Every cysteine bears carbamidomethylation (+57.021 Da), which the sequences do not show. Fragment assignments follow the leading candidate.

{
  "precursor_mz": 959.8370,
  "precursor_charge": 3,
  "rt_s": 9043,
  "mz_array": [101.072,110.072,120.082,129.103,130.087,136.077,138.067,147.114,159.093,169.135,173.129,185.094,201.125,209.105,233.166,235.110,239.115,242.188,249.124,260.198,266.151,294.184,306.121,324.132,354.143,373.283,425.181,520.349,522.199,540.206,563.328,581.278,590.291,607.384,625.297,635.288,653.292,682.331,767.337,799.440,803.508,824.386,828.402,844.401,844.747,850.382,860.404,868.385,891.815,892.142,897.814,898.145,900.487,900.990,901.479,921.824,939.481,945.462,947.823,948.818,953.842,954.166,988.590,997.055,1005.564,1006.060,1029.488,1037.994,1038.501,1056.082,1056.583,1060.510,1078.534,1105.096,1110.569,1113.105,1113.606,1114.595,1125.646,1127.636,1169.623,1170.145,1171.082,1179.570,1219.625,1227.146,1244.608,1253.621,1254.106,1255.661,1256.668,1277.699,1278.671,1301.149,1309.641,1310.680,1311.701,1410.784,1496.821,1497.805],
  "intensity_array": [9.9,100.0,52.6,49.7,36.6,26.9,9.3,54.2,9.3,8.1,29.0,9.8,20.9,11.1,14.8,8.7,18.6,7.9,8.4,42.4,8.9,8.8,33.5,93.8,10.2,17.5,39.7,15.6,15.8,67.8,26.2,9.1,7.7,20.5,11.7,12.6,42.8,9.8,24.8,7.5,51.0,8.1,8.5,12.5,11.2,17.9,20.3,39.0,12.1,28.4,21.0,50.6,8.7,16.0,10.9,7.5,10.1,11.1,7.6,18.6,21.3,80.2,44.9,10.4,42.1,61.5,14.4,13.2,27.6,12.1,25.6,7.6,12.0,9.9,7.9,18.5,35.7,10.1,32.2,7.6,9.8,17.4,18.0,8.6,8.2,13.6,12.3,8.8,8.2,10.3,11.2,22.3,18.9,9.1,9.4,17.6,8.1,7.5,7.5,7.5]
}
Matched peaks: 147.11 = y1, 260.20 = y2, 373.28 = y3, 520.35 = y4, 607.38 = y5, 803.51 = y7, 988.59 = y9, 1125.65 = y10, 563.33 = y10²⁺, 1496.82 = y14, 799.44 = y15²⁺, 900.49 = y17²⁺, 1005.56 = y19²⁺, 1056.08 = y20²⁺, 1113.11 = y21²⁺, 1227.15 = y23²⁺, 1277.70 = y24²⁺, 897.81 = y25³⁺, 324.13 = b3, 425.18 = b4, 540.21 = b5, 653.29 = b6, 767.34 = b7, 868.39 = b8, 1078.53 = b10, 1179.57 = b11, 590.29 = b11²⁺, 945.46 = b18²⁺, 1037.99 = b20²⁺, 1309.64 = b25²⁺, 129.10 = y1-H2O, 130.09 = y1-NH3, 242.19 = y2-H2O, 997.06 = y19-NH3²⁺, 306.12 = b3-H2O, 522.20 = b5-H2O, 635.29 = b6-H2O, 850.38 = b8-H2O, 1060.51 = b10-H2O, 581.28 = b11-H2O²⁺, 682.33 = b13-H2O²⁺, 1029.49 = b20-NH3²⁺, 1244.61 = b24-NH3²⁺, 1301.15 = b25-NH3²⁺, 625.30 = a6, 953.84 = p-H2O³⁺, 954.17 = p-NH3³⁺, 209.11 = AH internal, 235.11 = SF internal, 239.12 = HT internal, 354.14 = HTD internal, 101.07 = immonium Q, 110.07 = immonium H, 120.08 = immonium F, 898.15 = y25³⁺ M+1, 900.99 = y17²⁺ M+1, 1006.06 = y19²⁺ M+1, 1038.50 = b20²⁺ M+1, 1056.58 = y20²⁺ M+1, 1113.61 = y21²⁺ M+1
Sequence: DAHTDINTPLTTTSGNLHGQPVSFLLK
Certainty: confident
Mods: none | Theoretical neutral mass: 2876.4668 Da | Precursor error: +7.8 ppm | Matched intensity: 76%

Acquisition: Derived from Homo sapiens. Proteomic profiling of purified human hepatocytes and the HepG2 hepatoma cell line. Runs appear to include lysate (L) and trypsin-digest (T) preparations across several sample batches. Fragmented using HCD.